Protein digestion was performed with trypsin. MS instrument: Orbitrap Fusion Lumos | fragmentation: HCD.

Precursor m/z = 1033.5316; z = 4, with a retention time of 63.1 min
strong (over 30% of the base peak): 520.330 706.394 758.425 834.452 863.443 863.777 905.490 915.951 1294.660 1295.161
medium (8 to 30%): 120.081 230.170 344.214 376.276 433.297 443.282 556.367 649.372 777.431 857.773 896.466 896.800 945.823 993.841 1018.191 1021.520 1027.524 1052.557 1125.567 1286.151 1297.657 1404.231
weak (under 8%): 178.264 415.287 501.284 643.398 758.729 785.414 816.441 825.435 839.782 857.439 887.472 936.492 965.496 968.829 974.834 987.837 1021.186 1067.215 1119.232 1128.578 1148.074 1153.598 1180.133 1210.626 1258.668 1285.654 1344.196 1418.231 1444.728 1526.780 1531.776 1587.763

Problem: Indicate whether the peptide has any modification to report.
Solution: Yes (a TMT 6/10/11-plex tag on the N-terminus and a TMT 6/10/11-plex tag on K38).

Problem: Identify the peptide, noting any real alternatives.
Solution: [TMT6plex]-NVLSDSRPASSSRPGASTATTISDVFSGTFAGAGESGK[TMT6plex] (confident, 99%)

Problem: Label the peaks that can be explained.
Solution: 120.081 = immonium F | 230.170 = whole tag | 344.214 = b1 | 376.276 = y1 | 415.287 = a2 | 433.297 = y2 | 443.282 = b2 | 501.284 = b7(2+) | 520.330 = y3 | 556.367 = b3 | 643.398 = b4 | 649.372 = y4 | 706.394 = y5 | 758.425 = b5 | 777.431 = y6 | 785.414 = b13-NH3(2+) | 816.441 = y7-H2O | 834.452 = y7 | 863.443 = b24(3+) | 863.777 = b24(3+) iso1 | 887.472 = y8-H2O | 896.466 = b25(3+) | 896.800 = b25(3+) iso1 | 905.490 = y8 | 1027.524 = b19-NH3(2+) | 1052.557 = y9 | 1128.578 = b21-NH3(2+) | 1153.598 = y10 | 1210.626 = y11 | 1285.654 = b24-H2O(2+) | 1286.151 = b24-NH3(2+) | 1294.660 = b24(2+) | 1295.161 = b24(2+) iso1 | 1297.657 = y12 | 1344.196 = b25(2+) | 1444.728 = y13 | 1526.780 = y14-NH3 | 1531.776 = b29-NH3(2+)

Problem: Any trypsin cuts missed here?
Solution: None present.